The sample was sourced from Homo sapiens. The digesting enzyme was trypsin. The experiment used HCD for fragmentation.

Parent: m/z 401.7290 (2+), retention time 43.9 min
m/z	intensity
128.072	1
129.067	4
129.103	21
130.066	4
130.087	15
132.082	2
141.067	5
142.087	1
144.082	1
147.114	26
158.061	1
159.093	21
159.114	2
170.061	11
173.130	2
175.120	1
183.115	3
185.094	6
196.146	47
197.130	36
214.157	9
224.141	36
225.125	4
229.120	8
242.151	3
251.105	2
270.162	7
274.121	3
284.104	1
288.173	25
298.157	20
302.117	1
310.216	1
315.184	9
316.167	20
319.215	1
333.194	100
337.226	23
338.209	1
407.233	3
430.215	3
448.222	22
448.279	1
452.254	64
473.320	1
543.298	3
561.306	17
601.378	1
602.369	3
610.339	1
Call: QLLDWK
Estimated probability: 95%
Lower-ranked matches: n/a
PTMs: none
Monoisotopic mass: 801.4385 Da
Explained intensity: 68%
Protein: Coiled-coil domain-containing protein 180 (CCDC180, Q9P1Z9)
Location: 462-467
Organism: Homo sapiens
Order taken from the database: Q1-L2
Fragment assignments: 129.103 y1-18 | 130.087 y1-17 | 147.114 y1 | 159.093 imm. W | 214.157 a2 | 224.141 b2-18 | 225.125 b2-17 | 229.120 int LD | 242.151 b2 | 274.121 int DW-28 | 302.117 int DW | 315.184 y2-18 | 316.167 y2-17 | 333.194 y2 | 337.226 b3-18 | 338.209 b3-17 | 430.215 y3-18 | 448.222 y3 | 452.254 b4-18 | 543.298 y4-18 | 561.306 y4